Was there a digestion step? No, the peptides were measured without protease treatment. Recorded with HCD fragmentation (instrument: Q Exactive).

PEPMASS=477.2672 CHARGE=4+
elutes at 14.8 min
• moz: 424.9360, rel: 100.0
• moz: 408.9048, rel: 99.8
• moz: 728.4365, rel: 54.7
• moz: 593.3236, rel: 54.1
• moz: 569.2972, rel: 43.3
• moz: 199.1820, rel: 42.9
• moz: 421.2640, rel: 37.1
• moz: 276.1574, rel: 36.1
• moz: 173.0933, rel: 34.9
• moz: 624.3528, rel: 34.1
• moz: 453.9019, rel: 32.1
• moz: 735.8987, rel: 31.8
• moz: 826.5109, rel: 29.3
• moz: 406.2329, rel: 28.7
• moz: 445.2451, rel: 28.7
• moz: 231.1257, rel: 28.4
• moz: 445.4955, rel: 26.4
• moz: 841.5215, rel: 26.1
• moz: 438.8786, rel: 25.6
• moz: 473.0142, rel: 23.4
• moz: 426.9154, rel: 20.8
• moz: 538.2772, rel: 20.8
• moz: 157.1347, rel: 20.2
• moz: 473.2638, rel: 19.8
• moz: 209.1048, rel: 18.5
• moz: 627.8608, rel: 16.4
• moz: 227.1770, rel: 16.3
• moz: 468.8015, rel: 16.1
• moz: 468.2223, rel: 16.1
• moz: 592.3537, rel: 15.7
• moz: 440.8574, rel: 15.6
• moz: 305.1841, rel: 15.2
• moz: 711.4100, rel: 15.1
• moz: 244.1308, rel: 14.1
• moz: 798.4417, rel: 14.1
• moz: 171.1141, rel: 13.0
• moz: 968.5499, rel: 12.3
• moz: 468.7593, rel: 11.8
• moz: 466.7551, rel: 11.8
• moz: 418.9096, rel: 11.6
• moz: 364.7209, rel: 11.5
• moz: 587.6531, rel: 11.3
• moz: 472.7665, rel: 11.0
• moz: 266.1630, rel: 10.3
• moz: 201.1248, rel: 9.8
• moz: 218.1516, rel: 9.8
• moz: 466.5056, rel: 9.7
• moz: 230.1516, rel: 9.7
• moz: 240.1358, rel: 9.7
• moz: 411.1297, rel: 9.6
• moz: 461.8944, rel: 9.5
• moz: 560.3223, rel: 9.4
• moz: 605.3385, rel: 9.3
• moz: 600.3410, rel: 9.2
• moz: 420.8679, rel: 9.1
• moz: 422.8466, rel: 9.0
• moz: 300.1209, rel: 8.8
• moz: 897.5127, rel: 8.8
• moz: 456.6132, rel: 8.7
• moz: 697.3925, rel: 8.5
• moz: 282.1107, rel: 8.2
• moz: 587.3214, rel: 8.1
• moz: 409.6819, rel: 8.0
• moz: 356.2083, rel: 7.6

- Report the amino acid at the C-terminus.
  Residue: lysine (K).

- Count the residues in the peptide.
  The peptide has 18 residues.

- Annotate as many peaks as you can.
  m/z 218.1516: y2 +AK
m/z 305.1841: y3 +S
m/z 406.2329: y4 +T
m/z 569.2972: y5 +Y
m/z 697.3925: y6 +K
m/z 798.4417: y7 +T
m/z 897.5127: y8 +V
m/z 968.5499: y9 +A
m/z 627.8608: y12^2+ +GTK
m/z 418.9096: y12^3+
m/z 735.8987: y14^2+ +SE
m/z 593.3236: y17^3+ +HAV
m/z 445.2451: y17^4+
m/z 266.1630: b2 +KH
m/z 605.3385: b12^2+
m/z 587.3214: b17^3+
m/z 201.1248: y2-17
m/z 472.7665: precursor-18^4+
m/z 473.0142: precursor-17^4+
m/z 445.4955: y17^4+ 13C
m/z 473.2638: precursor-17^4+ 13C
m/z 587.6531: b17^3+ 13C

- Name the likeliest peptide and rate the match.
  1. KHAVSEGTKAVTKYTSAK, confident